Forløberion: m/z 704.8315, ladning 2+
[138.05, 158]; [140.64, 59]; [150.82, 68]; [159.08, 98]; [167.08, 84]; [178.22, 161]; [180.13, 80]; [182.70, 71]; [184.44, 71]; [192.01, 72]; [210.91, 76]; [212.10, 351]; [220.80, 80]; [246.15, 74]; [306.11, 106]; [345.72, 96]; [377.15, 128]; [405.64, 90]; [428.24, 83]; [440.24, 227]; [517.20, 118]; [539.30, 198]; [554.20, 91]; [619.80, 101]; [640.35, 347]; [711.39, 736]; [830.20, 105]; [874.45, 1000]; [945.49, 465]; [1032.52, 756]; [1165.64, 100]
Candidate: ASAM[Oxidation]SAYATVGHAR
Chance of being right: 99%
PTMs: oxidation on M4 | Calculated monoisotopic mass: 1407.6565 Da | Error: -5.7 ppm | Cleavages seen: 9 of 13 | Order not fixed by the main ion series: A1-S2, A3-M4, G11-H12, A13-R14
What each peak is: 159.08 (b2), 212.10 (b3-H2O), 246.15 (y2), 306.11 (int. SAM[Oxidation]), 377.15 (b4), 440.24 (y4), 517.20 (b6-H2O), 539.30 (y5), 640.35 (y6), 711.39 (y7), 874.45 (y8), 945.49 (y9), 1032.52 (y10)

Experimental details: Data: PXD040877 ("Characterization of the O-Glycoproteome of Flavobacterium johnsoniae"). The material is from Flavobacterium johnsoniae UW101. Sample conditions: strain: UW101; material: soluble fraction; extract: SDS-PAGE gel bands, trypsin digest. Protease used: trypsin. Acquisition was done on Orbitrap Fusion Lumos.